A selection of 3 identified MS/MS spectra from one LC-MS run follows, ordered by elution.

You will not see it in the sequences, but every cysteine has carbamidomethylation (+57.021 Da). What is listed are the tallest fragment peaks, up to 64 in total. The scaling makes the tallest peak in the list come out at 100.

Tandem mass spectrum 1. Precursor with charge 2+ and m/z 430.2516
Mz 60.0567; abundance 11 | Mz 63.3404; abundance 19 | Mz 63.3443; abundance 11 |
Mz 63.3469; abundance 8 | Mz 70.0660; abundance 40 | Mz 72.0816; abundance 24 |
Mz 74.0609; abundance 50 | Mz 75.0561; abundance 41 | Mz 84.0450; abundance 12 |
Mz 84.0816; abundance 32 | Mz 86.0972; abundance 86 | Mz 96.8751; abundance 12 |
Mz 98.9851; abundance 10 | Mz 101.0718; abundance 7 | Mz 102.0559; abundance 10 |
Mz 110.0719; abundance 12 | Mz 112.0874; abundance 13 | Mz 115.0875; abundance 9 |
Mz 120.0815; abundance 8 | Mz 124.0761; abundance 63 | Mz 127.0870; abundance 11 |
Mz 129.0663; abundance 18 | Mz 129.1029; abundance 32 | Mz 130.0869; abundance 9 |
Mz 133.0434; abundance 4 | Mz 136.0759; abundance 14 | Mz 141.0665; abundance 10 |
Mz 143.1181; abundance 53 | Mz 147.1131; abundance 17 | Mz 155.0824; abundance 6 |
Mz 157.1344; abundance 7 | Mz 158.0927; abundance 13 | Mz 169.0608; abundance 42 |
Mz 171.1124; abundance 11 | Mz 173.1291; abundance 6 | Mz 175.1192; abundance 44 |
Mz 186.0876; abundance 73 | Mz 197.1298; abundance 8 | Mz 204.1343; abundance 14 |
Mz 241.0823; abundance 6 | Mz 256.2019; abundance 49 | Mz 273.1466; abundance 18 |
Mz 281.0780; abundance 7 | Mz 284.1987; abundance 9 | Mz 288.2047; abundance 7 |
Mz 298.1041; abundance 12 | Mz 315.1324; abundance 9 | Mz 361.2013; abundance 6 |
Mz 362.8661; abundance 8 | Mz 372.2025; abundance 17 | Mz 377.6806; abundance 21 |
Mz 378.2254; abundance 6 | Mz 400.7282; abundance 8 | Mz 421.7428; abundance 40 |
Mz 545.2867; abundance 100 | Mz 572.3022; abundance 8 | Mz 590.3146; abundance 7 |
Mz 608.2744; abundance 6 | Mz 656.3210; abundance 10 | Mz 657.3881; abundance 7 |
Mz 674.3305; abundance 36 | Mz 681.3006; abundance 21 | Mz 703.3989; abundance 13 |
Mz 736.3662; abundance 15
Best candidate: RLAACLR
Estimated confidence: 98%
Alternative assignments: none in contention
PTMs: only the fixed ones
Matched intensity: 18%
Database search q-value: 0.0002
Residues the ladder does not order: A3-C5
Peak assignments:
Mz 60.0567; abundance 11; ann unassigned | Mz 63.3404; abundance 19; ann unassigned | Mz 63.3443; abundance 11; ann unassigned |
Mz 63.3469; abundance 8; ann unassigned | Mz 70.0660; abundance 40; ann unassigned | Mz 72.0816; abundance 24; ann unassigned |
Mz 74.0609; abundance 50; ann unassigned | Mz 75.0561; abundance 41; ann unassigned | Mz 84.0450; abundance 12; ann unassigned |
Mz 84.0816; abundance 32; ann unassigned | Mz 86.0972; abundance 86; ann L/I immonium | Mz 96.8751; abundance 12; ann unassigned |
Mz 98.9851; abundance 10; ann unassigned | Mz 101.0718; abundance 7; ann unassigned | Mz 102.0559; abundance 10; ann unassigned |
Mz 110.0719; abundance 12; ann unassigned | Mz 112.0874; abundance 13; ann R-NH3 immonium | Mz 115.0875; abundance 9; ann unassigned |
Mz 120.0815; abundance 8; ann unassigned | Mz 124.0761; abundance 63; ann unassigned | Mz 127.0870; abundance 11; ann unassigned |
Mz 129.0663; abundance 18; ann unassigned | Mz 129.1029; abundance 32; ann unassigned | Mz 130.0869; abundance 9; ann unassigned |
Mz 133.0434; abundance 4; ann C(cam) immonium | Mz 136.0759; abundance 14; ann unassigned | Mz 141.0665; abundance 10; ann unassigned |
Mz 143.1181; abundance 53; ann unassigned | Mz 147.1131; abundance 17; ann unassigned | Mz 155.0824; abundance 6; ann unassigned |
Mz 157.1344; abundance 7; ann unassigned | Mz 158.0927; abundance 13; ann y1-NH3 | Mz 169.0608; abundance 42; ann unassigned |
Mz 171.1124; abundance 11; ann unassigned | Mz 173.1291; abundance 6; ann unassigned | Mz 175.1192; abundance 44; ann y1 |
Mz 186.0876; abundance 73; ann unassigned | Mz 197.1298; abundance 8; ann unassigned | Mz 204.1343; abundance 14; ann unassigned |
Mz 241.0823; abundance 6; ann unassigned | Mz 256.2019; abundance 49; ann unassigned | Mz 273.1466; abundance 18; ann unassigned |
Mz 281.0780; abundance 7; ann unassigned | Mz 284.1987; abundance 9; ann unassigned | Mz 288.2047; abundance 7; ann y2 |
Mz 298.1041; abundance 12; ann unassigned | Mz 315.1324; abundance 9; ann unassigned | Mz 361.2013; abundance 6; ann unassigned |
Mz 362.8661; abundance 8; ann unassigned | Mz 372.2025; abundance 17; ann unassigned | Mz 377.6806; abundance 21; ann unassigned |
Mz 378.2254; abundance 6; ann unassigned | Mz 400.7282; abundance 8; ann unassigned | Mz 421.7428; abundance 40; ann precursor-NH3 2+ |
Mz 545.2867; abundance 100; ann unassigned | Mz 572.3022; abundance 8; ann b5 | Mz 590.3146; abundance 7; ann y5 |
Mz 608.2744; abundance 6; ann unassigned | Mz 656.3210; abundance 10; ann unassigned | Mz 657.3881; abundance 7; ann unassigned |
Mz 674.3305; abundance 36; ann unassigned | Mz 681.3006; abundance 21; ann unassigned | Mz 703.3989; abundance 13; ann y6 |
Mz 736.3662; abundance 15; ann unassigned

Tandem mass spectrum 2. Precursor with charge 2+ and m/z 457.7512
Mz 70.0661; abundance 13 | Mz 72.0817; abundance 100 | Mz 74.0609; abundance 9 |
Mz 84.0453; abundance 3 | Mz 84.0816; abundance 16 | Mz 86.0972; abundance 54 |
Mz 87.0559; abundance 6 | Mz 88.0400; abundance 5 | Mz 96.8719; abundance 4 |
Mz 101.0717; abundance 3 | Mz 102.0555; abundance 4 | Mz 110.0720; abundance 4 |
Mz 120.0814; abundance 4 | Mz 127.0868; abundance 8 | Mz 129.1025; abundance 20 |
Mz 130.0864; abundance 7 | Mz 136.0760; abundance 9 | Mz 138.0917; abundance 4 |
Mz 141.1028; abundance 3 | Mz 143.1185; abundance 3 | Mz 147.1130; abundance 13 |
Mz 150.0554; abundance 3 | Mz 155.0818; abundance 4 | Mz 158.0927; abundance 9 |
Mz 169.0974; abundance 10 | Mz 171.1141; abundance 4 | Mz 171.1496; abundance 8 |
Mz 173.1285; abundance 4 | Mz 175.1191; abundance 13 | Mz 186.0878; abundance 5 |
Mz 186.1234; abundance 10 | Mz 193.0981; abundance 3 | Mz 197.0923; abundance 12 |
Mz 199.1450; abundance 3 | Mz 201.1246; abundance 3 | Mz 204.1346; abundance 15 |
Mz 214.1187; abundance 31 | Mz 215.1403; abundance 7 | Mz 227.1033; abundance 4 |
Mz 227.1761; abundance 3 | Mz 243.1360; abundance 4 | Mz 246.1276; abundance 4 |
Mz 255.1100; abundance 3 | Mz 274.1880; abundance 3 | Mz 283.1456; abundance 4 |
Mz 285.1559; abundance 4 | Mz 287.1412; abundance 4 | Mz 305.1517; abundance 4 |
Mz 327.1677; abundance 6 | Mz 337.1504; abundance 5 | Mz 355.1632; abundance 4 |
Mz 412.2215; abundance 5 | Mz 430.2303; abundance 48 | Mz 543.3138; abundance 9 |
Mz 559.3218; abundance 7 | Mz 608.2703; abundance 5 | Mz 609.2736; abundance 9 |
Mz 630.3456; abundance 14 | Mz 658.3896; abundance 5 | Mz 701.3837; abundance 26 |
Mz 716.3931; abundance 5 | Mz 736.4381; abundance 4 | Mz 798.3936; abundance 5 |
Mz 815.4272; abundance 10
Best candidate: VNASLPEGK
Estimated confidence: 99%
Alternative assignments: none in contention
PTMs: none
Matched intensity: 71%
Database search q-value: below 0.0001
Residues the ladder does not order: P6-E7
Peak assignments:
Mz 70.0661; abundance 13; ann P immonium | Mz 72.0817; abundance 100; ann V immonium | Mz 74.0609; abundance 9; ann unassigned |
Mz 84.0453; abundance 3; ann E-H2O immonium | Mz 84.0816; abundance 16; ann K-NH3 immonium | Mz 86.0972; abundance 54; ann L/I immonium |
Mz 87.0559; abundance 6; ann N immonium | Mz 88.0400; abundance 5; ann unassigned | Mz 96.8719; abundance 4; ann unassigned |
Mz 101.0717; abundance 3; ann unassigned | Mz 102.0555; abundance 4; ann E immonium | Mz 110.0720; abundance 4; ann unassigned |
Mz 120.0814; abundance 4; ann unassigned | Mz 127.0868; abundance 8; ann unassigned | Mz 129.1025; abundance 20; ann y1-H2O |
Mz 130.0864; abundance 7; ann y1-NH3 | Mz 136.0760; abundance 9; ann unassigned | Mz 138.0917; abundance 4; ann unassigned |
Mz 141.1028; abundance 3; ann unassigned | Mz 143.1185; abundance 3; ann unassigned | Mz 147.1130; abundance 13; ann y1 |
Mz 150.0554; abundance 3; ann unassigned | Mz 155.0818; abundance 4; ann unassigned | Mz 158.0927; abundance 9; ann internal NA-CO |
Mz 169.0974; abundance 10; ann unassigned | Mz 171.1141; abundance 4; ann unassigned | Mz 171.1496; abundance 8; ann unassigned |
Mz 173.1285; abundance 4; ann internal SL-CO | Mz 175.1191; abundance 13; ann unassigned | Mz 186.0878; abundance 5; ann internal NA |
Mz 186.1234; abundance 10; ann a2 | Mz 193.0981; abundance 3; ann unassigned | Mz 197.0923; abundance 12; ann b2-NH3 |
Mz 199.1450; abundance 3; ann unassigned | Mz 201.1246; abundance 3; ann internal SL | Mz 204.1346; abundance 15; ann y2 |
Mz 214.1187; abundance 31; ann b2 | Mz 215.1403; abundance 7; ann unassigned | Mz 227.1033; abundance 4; ann internal PE |
Mz 227.1761; abundance 3; ann unassigned | Mz 243.1360; abundance 4; ann unassigned | Mz 246.1276; abundance 4; ann unassigned |
Mz 255.1100; abundance 3; ann unassigned | Mz 274.1880; abundance 3; ann unassigned | Mz 283.1456; abundance 4; ann unassigned |
Mz 285.1559; abundance 4; ann b3 | Mz 287.1412; abundance 4; ann unassigned | Mz 305.1517; abundance 4; ann unassigned |
Mz 327.1677; abundance 6; ann unassigned | Mz 337.1504; abundance 5; ann unassigned | Mz 355.1632; abundance 4; ann b4-NH3 |
Mz 412.2215; abundance 5; ann y4-H2O | Mz 430.2303; abundance 48; ann y4 | Mz 543.3138; abundance 9; ann y5 |
Mz 559.3218; abundance 7; ann unassigned | Mz 608.2703; abundance 5; ann unassigned | Mz 609.2736; abundance 9; ann unassigned |
Mz 630.3456; abundance 14; ann y6 | Mz 658.3896; abundance 5; ann unassigned | Mz 701.3837; abundance 26; ann y7 |
Mz 716.3931; abundance 5; ann unassigned | Mz 736.4381; abundance 4; ann unassigned | Mz 798.3936; abundance 5; ann y8-NH3 |
Mz 815.4272; abundance 10; ann y8

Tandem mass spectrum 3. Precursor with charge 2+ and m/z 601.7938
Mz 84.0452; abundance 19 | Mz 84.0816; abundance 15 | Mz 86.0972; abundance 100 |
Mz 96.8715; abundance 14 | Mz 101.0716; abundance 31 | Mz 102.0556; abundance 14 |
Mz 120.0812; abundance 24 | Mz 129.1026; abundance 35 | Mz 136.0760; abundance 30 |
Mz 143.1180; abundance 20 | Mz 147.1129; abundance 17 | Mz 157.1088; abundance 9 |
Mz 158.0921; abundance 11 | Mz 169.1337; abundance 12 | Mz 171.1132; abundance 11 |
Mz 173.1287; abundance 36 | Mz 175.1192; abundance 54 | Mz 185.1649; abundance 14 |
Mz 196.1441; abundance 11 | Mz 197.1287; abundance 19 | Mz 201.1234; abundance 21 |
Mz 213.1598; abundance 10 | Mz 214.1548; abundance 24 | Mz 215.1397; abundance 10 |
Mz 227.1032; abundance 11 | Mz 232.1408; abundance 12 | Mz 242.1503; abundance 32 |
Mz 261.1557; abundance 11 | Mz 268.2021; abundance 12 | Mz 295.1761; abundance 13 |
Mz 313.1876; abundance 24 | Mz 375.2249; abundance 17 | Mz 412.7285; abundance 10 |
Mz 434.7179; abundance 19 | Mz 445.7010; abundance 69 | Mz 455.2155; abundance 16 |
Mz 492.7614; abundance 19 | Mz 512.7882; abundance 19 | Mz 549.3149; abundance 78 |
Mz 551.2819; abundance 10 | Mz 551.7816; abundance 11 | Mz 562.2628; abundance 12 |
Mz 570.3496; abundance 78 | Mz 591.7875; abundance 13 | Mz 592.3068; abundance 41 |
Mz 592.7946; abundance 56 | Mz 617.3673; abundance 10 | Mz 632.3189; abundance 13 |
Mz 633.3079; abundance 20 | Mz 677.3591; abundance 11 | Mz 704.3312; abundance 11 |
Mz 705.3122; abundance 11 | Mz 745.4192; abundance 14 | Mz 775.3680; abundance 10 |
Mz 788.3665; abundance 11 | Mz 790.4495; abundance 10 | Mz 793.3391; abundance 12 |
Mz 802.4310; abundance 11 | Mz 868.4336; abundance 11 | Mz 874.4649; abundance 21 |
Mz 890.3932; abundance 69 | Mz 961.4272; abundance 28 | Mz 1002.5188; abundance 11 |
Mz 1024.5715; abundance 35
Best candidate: QLAPCASNWR
Estimated confidence: 99%
Alternative assignments: none in contention
PTMs: only the fixed ones
Matched intensity: 35%
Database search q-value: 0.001
Residues the ladder does not order: Q1-L2, A6-W9
Peak assignments:
Mz 84.0452; abundance 19; ann Q-NH3 immonium | Mz 84.0816; abundance 15; ann unassigned | Mz 86.0972; abundance 100; ann L/I immonium |
Mz 96.8715; abundance 14; ann unassigned | Mz 101.0716; abundance 31; ann a1 | Mz 102.0556; abundance 14; ann unassigned |
Mz 120.0812; abundance 24; ann unassigned | Mz 129.1026; abundance 35; ann unassigned | Mz 136.0760; abundance 30; ann unassigned |
Mz 143.1180; abundance 20; ann unassigned | Mz 147.1129; abundance 17; ann unassigned | Mz 157.1088; abundance 9; ann y1-H2O |
Mz 158.0921; abundance 11; ann y1-NH3 | Mz 169.1337; abundance 12; ann unassigned | Mz 171.1132; abundance 11; ann unassigned |
Mz 173.1287; abundance 36; ann unassigned | Mz 175.1192; abundance 54; ann y1 | Mz 185.1649; abundance 14; ann unassigned |
Mz 196.1441; abundance 11; ann unassigned | Mz 197.1287; abundance 19; ann unassigned | Mz 201.1234; abundance 21; ann unassigned |
Mz 213.1598; abundance 10; ann unassigned | Mz 214.1548; abundance 24; ann a2 | Mz 215.1397; abundance 10; ann unassigned |
Mz 227.1032; abundance 11; ann unassigned | Mz 232.1408; abundance 12; ann unassigned | Mz 242.1503; abundance 32; ann b2 |
Mz 261.1557; abundance 11; ann unassigned | Mz 268.2021; abundance 12; ann unassigned | Mz 295.1761; abundance 13; ann b3-H2O |
Mz 313.1876; abundance 24; ann b3 | Mz 375.2249; abundance 17; ann unassigned | Mz 412.7285; abundance 10; ann unassigned |
Mz 434.7179; abundance 19; ann unassigned | Mz 445.7010; abundance 69; ann y7 2+ | Mz 455.2155; abundance 16; ann unassigned |
Mz 492.7614; abundance 19; ann unassigned | Mz 512.7882; abundance 19; ann unassigned | Mz 549.3149; abundance 78; ann unassigned |
Mz 551.2819; abundance 10; ann unassigned | Mz 551.7816; abundance 11; ann unassigned | Mz 562.2628; abundance 12; ann unassigned |
Mz 570.3496; abundance 78; ann unassigned | Mz 591.7875; abundance 13; ann unassigned | Mz 592.3068; abundance 41; ann unassigned |
Mz 592.7946; abundance 56; ann unassigned | Mz 617.3673; abundance 10; ann unassigned | Mz 632.3189; abundance 13; ann unassigned |
Mz 633.3079; abundance 20; ann y5 | Mz 677.3591; abundance 11; ann unassigned | Mz 704.3312; abundance 11; ann unassigned |
Mz 705.3122; abundance 11; ann unassigned | Mz 745.4192; abundance 14; ann unassigned | Mz 775.3680; abundance 10; ann unassigned |
Mz 788.3665; abundance 11; ann unassigned | Mz 790.4495; abundance 10; ann unassigned | Mz 793.3391; abundance 12; ann y6 |
Mz 802.4310; abundance 11; ann unassigned | Mz 868.4336; abundance 11; ann unassigned | Mz 874.4649; abundance 21; ann unassigned |
Mz 890.3932; abundance 69; ann y7 | Mz 961.4272; abundance 28; ann y8 | Mz 1002.5188; abundance 11; ann unassigned |
Mz 1024.5715; abundance 35; ann unassigned

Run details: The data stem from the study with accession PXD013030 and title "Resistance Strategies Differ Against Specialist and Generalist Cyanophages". Proteins extracted in 2% SDC with sonication, reduced, alkylated and digested twice with trypsin, desalted on C18 tips; label-free reverse-phase nanoLC (180 min gradient) on a Q Exactive Plus, positive mode, top-10 HCD. Experimental condition: organism: Synechococcus; treatment: cyanophage infection. Proteins were subjected to digestion with trypsin. Fragmentation technique: HCD.